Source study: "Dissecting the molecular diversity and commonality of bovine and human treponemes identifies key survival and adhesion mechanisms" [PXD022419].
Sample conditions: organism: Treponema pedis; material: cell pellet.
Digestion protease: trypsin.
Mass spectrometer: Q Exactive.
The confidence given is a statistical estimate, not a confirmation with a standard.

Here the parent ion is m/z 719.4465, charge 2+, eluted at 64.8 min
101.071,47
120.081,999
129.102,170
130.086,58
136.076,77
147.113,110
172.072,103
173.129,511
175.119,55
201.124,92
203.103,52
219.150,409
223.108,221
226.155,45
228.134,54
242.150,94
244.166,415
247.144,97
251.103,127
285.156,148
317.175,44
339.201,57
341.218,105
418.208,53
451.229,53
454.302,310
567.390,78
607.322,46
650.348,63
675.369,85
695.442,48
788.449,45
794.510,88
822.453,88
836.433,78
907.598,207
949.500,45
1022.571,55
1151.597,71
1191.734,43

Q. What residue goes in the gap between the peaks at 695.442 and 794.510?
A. For a gap of 99.068, the match is valine (V), with residue mass 99.068.

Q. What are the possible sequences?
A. FVNGILVQLPLPK, probability 99%

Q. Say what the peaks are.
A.
ion	m/z
imm. Q	101.071
imm. F	120.081
y1-H2O	129.102
y1-NH3	130.086
y1	147.113
internal NG	172.072
a2	219.150
y2-H2O	226.155
internal VQ	228.134
internal QL	242.150
y2	244.166
b2	247.144
internal NGI	285.156
internal QLP	339.201
internal LVQ	341.218
b4	418.208
y4	454.302
y5	567.390
y6	695.442
y7	794.510
y8	907.598

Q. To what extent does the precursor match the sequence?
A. Theory gives m/z 719.4450; the error is then +2.0 ppm.

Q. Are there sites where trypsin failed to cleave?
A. No site was missed.

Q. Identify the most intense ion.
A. For m/z 120.081, the assignment is imm. F: the immonium ion of phenylalanine.

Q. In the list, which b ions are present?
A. b2 and b4.